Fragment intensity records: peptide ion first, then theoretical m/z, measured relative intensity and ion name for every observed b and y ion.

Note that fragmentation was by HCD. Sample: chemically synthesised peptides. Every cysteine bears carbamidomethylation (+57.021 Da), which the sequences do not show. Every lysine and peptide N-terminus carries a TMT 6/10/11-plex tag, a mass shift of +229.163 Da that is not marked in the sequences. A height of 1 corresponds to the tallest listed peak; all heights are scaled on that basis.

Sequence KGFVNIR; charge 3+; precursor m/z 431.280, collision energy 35
-----
- 502.818 [1.000] (b5 2+)
- 175.119 [0.690] (y1)
- 396.263 [0.460] (b3 2+)
- 445.797 [0.410] (b4 2+)
- 559.360 [0.160] (b6 2+)
- 705.404 [0.150] (y6)
- 288.203 [0.100] (y2)
- 322.728 [0.090] (b2 2+)
- 294.218 [0.070] (b1 2+)
- 501.314 [0.070] (y4)
- 402.246 [0.050] (y3)
- 648.383 [0.020] (y5)
- 1004.629 [0.020] (b5)
-----

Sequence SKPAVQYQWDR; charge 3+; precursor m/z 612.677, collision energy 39
-----
- 175.119 [1.000] (y1)
- 535.342 [0.670] (b6 2+)
- 421.779 [0.420] (b4 2+)
- 471.313 [0.390] (b5 2+)
- 337.734 [0.270] (b2 2+)
- 616.874 [0.250] (b7 2+)
- 680.903 [0.220] (b8 2+)
- 1162.564 [0.190] (y9)
- 831.456 [0.150] (b10 2+)
- 317.202 [0.130] (b1)
- 767.347 [0.120] (y5)
- 895.406 [0.100] (y6)
- 604.284 [0.090] (y4)
- 760.415 [0.090] (y10 2+)
- 476.225 [0.080] (y3)
- 674.460 [0.060] (b2)
- 290.146 [0.050] (y2)
- 994.474 [0.050] (y7)
- 386.260 [0.030] (b3 2+)
- 941.618 [0.030] (b5)
- 1065.511 [0.030] (y8)
- 581.786 [0.020] (y9 2+)
- 773.943 [0.020] (b9 2+)
- 1069.677 [0.020] (b6)
-----

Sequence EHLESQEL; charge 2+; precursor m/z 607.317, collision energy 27
-----
- 541.769 [1.000] (b7 2+)
- 477.248 [0.350] (b6 2+)
- 738.398 [0.230] (b4)
- 369.703 [0.120] (b4 2+)
- 953.489 [0.110] (b6)
- 609.356 [0.100] (b3)
- 825.430 [0.100] (b5)
- 413.219 [0.080] (b5 2+)
- 496.272 [0.070] (b2)
- 261.145 [0.050] (y2)
- 476.235 [0.040] (y4)
- 389.203 [0.030] (y3)
- 132.102 [0.020] (y1)
- 1082.532 [0.020] (b7)
- 359.213 [0.010] (b1)
- 605.278 [0.010] (y5)
-----

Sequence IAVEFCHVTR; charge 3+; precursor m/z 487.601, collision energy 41
-----
- 414.291 [1.000] (b2)
- 642.402 [0.630] (b4)
- 513.360 [0.600] (b3)
- 175.119 [0.520] (y1)
- 343.254 [0.480] (b1)
- 375.235 [0.430] (y3)
- 512.294 [0.320] (y4)
- 672.325 [0.260] (y5)
- 276.167 [0.230] (y2)
- 256.651 [0.160] (y4 2+)
- 819.393 [0.100] (y6)
- 789.471 [0.090] (b5)
- 948.436 [0.060] (y7)
- 336.666 [0.040] (y5 2+)
- 1118.541 [0.020] (y9)
-----

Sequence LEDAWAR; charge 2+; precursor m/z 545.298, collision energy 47
-----
- 587.324 [1.000] (b3)
- 175.119 [0.670] (y1)
- 503.272 [0.580] (y4)
- 658.361 [0.360] (b4)
- 472.297 [0.150] (b2)
- 343.254 [0.140] (b1)
- 246.156 [0.090] (y2)
- 618.299 [0.090] (y5)
- 432.235 [0.050] (y3)
- 747.342 [0.050] (y6)
- 844.440 [0.040] (b5)
-----

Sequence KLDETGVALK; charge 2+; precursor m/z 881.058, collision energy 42
-----
- 376.276 [1.000] (y1)
- 815.539 [0.770] (b3)
- 587.428 [0.640] (b1)
- 489.360 [0.360] (y2)
- 560.397 [0.310] (y3)
- 1102.651 [0.280] (b6)
- 551.829 [0.220] (b6 2+)
- 1201.719 [0.190] (b7)
- 944.582 [0.170] (b4)
- 1045.629 [0.160] (b5)
- 700.512 [0.150] (b2)
- 946.577 [0.150] (y7)
- 716.487 [0.140] (y5)
- 817.534 [0.120] (y6)
- 1272.756 [0.120] (b8)
- 1061.604 [0.090] (y8)
- 601.363 [0.060] (b7 2+)
- 636.882 [0.040] (b8 2+)
-----

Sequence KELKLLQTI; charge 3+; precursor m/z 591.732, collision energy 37
-----
- 132.102 [1.000] (y1)
- 706.994 [0.686] (b6 2+)
- 771.023 [0.686] (b7 2+)
- 650.452 [0.543] (b5 2+)
- 593.910 [0.486] (b4 2+)
- 358.739 [0.400] (b2 2+)
- 233.150 [0.343] (y2)
- 294.218 [0.143] (b1 2+)
- 415.281 [0.114] (b3 2+)
- 716.471 [0.086] (b2)
- 944.634 [0.086] (y6)
- 361.208 [0.057] (y3)
- 587.428 [0.057] (b1)
- 821.547 [0.057] (b8 2+)
- 1057.718 [0.057] (y7)
- 1186.761 [0.057] (y8)
-----